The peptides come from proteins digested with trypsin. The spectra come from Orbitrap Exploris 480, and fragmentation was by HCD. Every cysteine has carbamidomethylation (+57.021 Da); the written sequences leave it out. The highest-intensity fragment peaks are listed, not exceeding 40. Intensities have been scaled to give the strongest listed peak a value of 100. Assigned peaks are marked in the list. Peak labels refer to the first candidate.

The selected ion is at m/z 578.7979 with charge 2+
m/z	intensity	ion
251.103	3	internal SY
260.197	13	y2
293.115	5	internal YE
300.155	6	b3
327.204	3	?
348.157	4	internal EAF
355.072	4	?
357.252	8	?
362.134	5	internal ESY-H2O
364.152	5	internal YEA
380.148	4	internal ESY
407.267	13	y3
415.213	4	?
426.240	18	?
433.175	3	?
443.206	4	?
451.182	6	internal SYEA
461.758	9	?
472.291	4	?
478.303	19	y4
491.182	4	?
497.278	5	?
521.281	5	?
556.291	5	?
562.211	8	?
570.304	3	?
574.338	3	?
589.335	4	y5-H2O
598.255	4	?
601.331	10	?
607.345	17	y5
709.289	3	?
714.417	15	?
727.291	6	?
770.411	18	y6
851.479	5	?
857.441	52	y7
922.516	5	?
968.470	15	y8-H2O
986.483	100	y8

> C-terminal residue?
K, that is, lysine.

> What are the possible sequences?
AVESYEAFLK
How sure: 0.99
Not ruled out: none